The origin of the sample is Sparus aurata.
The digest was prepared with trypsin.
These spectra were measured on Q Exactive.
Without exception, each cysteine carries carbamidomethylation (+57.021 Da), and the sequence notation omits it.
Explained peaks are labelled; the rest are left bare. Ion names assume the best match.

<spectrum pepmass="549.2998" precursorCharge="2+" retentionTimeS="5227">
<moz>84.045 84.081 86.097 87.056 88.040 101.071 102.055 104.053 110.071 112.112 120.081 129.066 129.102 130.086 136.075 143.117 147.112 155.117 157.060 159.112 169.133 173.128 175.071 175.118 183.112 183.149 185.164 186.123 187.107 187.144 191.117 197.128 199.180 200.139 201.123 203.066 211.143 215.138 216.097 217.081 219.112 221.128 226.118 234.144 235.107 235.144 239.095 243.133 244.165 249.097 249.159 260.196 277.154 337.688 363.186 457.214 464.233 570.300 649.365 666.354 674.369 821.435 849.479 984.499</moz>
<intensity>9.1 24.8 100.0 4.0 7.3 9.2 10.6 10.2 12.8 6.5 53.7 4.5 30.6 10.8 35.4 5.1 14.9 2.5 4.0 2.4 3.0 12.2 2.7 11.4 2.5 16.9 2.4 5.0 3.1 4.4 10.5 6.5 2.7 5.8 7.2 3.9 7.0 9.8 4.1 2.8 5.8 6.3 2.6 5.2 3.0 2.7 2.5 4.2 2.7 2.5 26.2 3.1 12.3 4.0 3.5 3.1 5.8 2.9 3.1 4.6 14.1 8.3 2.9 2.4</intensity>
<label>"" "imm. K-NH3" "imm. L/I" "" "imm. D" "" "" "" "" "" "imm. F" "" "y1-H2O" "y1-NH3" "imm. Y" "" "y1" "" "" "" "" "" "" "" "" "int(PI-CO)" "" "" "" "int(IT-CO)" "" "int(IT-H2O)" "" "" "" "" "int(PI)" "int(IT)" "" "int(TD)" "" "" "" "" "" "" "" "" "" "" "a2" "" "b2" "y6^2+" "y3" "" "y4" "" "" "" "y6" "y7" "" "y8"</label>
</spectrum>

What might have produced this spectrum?
* IYFPITTDK	0.99

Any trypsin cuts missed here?
No, none.

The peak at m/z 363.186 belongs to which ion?
Ion: y3. m/z: 363.186. Corresponds to the last 3 residues (TDK), charge 1+.

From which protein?
THUMP domain containing 3 (THUMPD3, A0A671U1V2), residues 81 to 89.

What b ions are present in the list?
b2.